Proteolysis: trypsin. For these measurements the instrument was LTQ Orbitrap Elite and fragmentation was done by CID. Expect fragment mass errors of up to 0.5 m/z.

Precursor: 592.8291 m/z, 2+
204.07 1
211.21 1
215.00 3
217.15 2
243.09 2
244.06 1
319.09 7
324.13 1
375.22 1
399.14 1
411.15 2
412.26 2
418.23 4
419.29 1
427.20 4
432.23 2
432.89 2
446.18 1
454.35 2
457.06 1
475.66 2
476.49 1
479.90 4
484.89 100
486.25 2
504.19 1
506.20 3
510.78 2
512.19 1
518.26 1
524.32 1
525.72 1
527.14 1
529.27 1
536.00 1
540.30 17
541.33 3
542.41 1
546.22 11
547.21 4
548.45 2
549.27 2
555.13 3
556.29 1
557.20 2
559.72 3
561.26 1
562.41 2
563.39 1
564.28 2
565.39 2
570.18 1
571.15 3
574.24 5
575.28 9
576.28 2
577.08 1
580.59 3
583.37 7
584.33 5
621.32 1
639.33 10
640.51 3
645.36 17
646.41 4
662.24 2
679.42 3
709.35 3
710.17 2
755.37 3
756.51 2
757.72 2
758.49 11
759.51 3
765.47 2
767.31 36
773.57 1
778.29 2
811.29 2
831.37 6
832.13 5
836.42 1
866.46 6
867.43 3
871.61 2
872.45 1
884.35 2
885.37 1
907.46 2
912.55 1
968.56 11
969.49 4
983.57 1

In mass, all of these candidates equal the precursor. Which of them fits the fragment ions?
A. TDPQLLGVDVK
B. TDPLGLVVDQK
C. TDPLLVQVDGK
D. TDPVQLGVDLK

(C)
Matching b and y ions: 6 for A, 7 for B, 16 for C and 7 for D.

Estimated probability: 99%
Labelled peaks:
b2 217.15
y3 319.09
y4 418.23
y4 M+1 419.29
b4 427.20
y9^2+ 484.89
b5 540.30
b5 M+1 541.33
y5 546.22
y5 M+1 547.21
b6 639.33
b6 M+1 640.51
y6 645.36
y6 M+1 646.41
y7 758.49
y7 M+1 759.51
b7 767.31
b8 866.46
b8 M+1 867.43
y9 968.56
y9 M+1 969.49